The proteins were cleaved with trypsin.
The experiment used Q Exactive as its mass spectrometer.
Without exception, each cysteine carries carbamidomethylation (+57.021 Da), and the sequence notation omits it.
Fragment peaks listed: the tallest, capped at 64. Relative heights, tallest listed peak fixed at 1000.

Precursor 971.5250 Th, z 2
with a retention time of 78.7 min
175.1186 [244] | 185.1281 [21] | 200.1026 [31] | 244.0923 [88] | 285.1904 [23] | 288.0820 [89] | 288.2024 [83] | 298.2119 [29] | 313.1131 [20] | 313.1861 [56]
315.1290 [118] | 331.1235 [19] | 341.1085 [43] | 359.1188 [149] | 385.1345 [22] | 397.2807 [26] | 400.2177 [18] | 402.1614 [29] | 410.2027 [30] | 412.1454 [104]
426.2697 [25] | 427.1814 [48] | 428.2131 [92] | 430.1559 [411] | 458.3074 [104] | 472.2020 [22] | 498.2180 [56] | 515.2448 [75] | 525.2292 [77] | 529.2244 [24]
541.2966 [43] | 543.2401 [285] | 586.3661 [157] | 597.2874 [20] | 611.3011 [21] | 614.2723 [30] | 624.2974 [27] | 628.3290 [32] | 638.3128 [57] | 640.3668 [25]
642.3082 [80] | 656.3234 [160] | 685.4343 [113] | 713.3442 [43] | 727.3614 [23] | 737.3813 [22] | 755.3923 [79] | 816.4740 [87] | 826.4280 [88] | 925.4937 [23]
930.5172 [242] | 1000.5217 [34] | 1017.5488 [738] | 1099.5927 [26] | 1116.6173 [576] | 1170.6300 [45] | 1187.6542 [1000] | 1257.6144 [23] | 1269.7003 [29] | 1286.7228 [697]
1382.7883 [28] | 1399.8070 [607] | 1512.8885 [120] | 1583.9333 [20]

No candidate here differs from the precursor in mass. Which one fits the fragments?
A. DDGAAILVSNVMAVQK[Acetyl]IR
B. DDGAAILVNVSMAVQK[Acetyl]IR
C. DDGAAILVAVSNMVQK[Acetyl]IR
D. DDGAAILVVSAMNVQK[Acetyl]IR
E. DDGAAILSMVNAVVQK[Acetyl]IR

C, sequence DDGAAILVAVSNMVQK[Acetyl]IR.

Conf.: 99%
Explained peaks:
175.1186	y1
288.2024	y2
458.3074	y3
586.3661	y4
685.4343	y5
816.4740	y6
930.5172	y7
1017.5488	y8
1116.6173	y9
1187.6542	y10
1286.7228	y11
1399.8070	y12
1512.8885	y13
1583.9333	y14
288.0820	b3
359.1188	b4
430.1559	b5
543.2401	b6
656.3234	b7
755.3923	b8
826.4280	b9
925.4937	b10
1257.6144	b13
1000.5217	y8-NH3
1099.5927	y9-NH3
1170.6300	y10-NH3
1269.7003	y11-NH3
1382.7883	y12-NH3
341.1085	b4-H2O
412.1454	b5-H2O
525.2292	b6-H2O
638.3128	b7-H2O
737.3813	b8-H2O
331.1235	a4
402.1614	a5
515.2448	a6
628.3290	a7
185.1281	int. AI
200.1026	int. GAA
244.0923	int. DGA
298.2119	int. AIL
313.1861	int. GAAI
315.1290	int. DGAA
397.2807	int. AILV